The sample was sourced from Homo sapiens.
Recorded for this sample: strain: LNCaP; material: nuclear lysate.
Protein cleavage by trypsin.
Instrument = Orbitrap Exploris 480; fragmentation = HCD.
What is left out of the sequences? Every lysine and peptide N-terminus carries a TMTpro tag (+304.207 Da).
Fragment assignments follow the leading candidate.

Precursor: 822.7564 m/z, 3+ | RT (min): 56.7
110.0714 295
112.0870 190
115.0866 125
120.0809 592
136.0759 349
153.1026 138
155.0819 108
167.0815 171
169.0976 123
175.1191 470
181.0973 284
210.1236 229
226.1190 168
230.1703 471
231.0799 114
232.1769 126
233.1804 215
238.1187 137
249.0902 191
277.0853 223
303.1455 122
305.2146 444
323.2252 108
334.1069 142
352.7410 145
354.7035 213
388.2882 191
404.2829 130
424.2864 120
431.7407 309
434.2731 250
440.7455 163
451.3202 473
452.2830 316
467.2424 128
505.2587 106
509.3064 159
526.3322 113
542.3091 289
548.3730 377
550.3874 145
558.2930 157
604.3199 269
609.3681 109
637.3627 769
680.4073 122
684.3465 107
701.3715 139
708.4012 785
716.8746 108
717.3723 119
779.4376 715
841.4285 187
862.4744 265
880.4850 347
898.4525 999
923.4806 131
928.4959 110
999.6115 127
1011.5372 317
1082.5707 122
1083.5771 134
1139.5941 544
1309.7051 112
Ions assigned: no ion series assigned
Peptide: no confident match
Observed mass: 2465.247 Da